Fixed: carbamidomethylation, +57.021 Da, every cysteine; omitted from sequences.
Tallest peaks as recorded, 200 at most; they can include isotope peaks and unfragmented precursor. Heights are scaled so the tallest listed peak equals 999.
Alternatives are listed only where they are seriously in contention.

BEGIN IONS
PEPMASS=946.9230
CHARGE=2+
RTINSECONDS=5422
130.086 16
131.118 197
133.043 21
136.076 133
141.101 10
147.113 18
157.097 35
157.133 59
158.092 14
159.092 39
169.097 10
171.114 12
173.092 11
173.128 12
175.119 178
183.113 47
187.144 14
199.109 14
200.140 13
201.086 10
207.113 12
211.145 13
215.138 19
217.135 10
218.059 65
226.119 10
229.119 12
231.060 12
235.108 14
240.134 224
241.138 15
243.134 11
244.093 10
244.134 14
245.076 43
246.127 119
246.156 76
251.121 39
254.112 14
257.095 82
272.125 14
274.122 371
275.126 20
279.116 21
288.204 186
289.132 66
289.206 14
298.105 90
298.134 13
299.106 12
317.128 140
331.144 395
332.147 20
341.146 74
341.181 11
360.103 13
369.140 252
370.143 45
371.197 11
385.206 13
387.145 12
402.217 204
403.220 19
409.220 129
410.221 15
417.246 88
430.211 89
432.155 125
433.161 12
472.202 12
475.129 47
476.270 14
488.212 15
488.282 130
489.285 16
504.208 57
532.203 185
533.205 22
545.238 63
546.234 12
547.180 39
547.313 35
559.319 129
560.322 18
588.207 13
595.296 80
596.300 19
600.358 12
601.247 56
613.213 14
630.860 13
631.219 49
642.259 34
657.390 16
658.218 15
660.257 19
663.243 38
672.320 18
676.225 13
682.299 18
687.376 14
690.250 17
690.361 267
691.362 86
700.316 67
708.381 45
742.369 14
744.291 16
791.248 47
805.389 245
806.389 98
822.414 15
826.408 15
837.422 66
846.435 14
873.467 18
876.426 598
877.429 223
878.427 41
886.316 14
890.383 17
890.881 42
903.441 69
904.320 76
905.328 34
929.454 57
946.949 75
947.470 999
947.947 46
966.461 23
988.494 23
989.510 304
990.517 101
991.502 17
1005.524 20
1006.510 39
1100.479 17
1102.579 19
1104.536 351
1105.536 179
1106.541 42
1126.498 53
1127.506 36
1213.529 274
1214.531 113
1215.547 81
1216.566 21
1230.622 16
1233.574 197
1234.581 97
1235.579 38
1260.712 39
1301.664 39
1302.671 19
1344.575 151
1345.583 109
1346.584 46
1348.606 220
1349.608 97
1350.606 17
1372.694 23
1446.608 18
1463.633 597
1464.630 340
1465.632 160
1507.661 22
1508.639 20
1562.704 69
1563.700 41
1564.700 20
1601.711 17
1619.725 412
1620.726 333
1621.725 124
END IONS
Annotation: y1 +R at 175.119, y2 +L at 288.204, y3 +E at 417.246, y4 +A at 488.282, y5 +A at 559.319, y6 +M at 690.361, y7 +D at 805.389, y8 +A at 876.426, y9 +I at 989.510, y10 +D at 1104.536, y11 +E at 1233.574, y12 +D at 1348.606, y13 +D at 1463.633, y14 +V at 1562.704, y15 +G at 1619.725, y16^2 +C at 890.383, b2 +LC at 274.122, b3 +G at 331.144, b4 +V at 430.211, b5 +D at 545.238, y1-17 at 158.092, y13-17 at 1446.608, y15-18 at 1601.711, b6-18 at 642.259, b8-18 at 886.316, a2 at 246.127, a4 at 402.217, internal GV at 157.097, internal AE-28 at 173.092, internal AE at 201.086, internal EL-28 at 215.138, internal CG at 218.059, internal DI at 229.119, internal DD at 231.060, internal EL at 243.134, internal DE at 245.076, internal GVD at 272.125, internal CGV at 317.128, internal DDE at 360.103, internal AAEL at 385.206, internal CGVD at 432.155, internal DDED at 475.129, C(cam) immonium at 133.043, b2 isotope at 275.126, y2 isotope at 289.206, b3 isotope at 332.147, a4 isotope at 403.220, internal CGVD isotope at 433.161, y4 isotope at 489.285, y5 isotope at 560.322, y6 isotope at 691.362, y7 isotope at 806.389, y8 isotope at 877.429, y8 2nd isotope at 878.427, y9 isotope at 990.517, y10 isotope at 1105.536, y10 2nd isotope at 1106.541, y11 isotope at 1234.581, y11 2nd isotope at 1235.579, y12 isotope at 1349.608, y12 2nd isotope at 1350.606, y13 isotope at 1464.630, y13 2nd isotope at 1465.632, y14 isotope at 1563.700, y14 2nd isotope at 1564.700, y15 isotope at 1620.726, y15 2nd isotope at 1621.725
Best match: LCGVDDEDIADMAAELR - 99%
Molecular formula: C76H125N21O31S2
Calculated mass: 1891.8292 Da
Precursor mass error: +1.2 ppm
Matched intensity: 59%
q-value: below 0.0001
Source protein: RNA polymerase sigma-54 factor (rpoN, A0ABX6EIQ9)

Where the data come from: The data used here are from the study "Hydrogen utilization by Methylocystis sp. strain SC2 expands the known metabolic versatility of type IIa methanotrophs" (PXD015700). The biological source of the sample is Methylocystis hydrogenophila. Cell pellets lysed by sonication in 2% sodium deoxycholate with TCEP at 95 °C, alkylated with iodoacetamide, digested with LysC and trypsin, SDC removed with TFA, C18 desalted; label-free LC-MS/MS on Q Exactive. Proteins were cut into peptides with trypsin. Data acquired on Q Exactive.